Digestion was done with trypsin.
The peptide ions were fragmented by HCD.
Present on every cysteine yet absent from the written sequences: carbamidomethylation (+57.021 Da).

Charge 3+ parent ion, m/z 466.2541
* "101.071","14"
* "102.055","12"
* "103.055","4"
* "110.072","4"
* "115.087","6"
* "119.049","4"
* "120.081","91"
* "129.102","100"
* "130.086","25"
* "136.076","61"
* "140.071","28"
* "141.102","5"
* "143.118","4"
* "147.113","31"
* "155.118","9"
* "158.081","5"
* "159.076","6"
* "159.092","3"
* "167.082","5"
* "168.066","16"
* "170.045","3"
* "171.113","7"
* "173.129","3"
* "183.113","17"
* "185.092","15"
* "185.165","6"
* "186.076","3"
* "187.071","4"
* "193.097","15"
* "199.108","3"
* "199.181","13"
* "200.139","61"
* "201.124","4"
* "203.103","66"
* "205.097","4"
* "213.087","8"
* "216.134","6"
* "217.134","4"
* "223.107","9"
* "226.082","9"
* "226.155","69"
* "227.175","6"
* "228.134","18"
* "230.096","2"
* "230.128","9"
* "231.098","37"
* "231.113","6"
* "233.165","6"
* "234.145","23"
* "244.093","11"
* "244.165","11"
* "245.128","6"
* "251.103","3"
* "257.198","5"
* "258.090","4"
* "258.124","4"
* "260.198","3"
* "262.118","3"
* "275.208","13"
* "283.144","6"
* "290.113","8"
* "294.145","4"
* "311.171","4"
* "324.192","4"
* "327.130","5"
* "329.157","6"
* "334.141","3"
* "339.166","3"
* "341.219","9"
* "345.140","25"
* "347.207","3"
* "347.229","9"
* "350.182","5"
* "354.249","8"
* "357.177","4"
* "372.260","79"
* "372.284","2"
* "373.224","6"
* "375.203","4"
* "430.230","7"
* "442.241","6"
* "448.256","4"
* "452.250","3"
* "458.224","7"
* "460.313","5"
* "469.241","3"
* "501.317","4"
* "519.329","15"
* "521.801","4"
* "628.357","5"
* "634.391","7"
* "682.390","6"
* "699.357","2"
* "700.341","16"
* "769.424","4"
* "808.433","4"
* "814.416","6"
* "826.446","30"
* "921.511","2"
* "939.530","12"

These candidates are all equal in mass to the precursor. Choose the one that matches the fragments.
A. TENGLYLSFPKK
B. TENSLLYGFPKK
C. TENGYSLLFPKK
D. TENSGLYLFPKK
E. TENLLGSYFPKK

Candidate E: TENLLGSYFPKK. How many b and y ions does each candidate match? 6 for A, 6 for B, 6 for C, 6 for D and 11 for E.

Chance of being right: 99%
Fragment matches: y1-H2O 129.102, imm F 120.081, y3 372.260, PK internal 226.155, a2 203.103, NL-CO internal 200.139, imm Y 136.076, b2 231.098, y1 147.113, y7 826.446, b3 345.140, y1-NH3 130.086, NL internal 228.134, y4 519.329, y2 275.208, LL-CO internal 199.181, imm E 102.055, y8 939.530, EN internal 244.093, NLL internal 341.219, EN-H2O internal 226.082, SY-CO internal 223.107, y3-H2O 354.249, b2-H2O 213.087, LG internal 171.113, a4 430.230, b4 458.224, y5 682.390, LL internal 227.175, FP internal 245.128, FPK internal 373.224, b3-H2O 327.130, y2-H2O 257.198, y7-H2O 808.433, FP-CO internal 217.134, y4-H2O 501.317, y6 769.424, ENL internal 357.177, LG-CO internal 143.118, ENL-H2O internal 339.166, SY internal 251.103, y8-H2O 921.511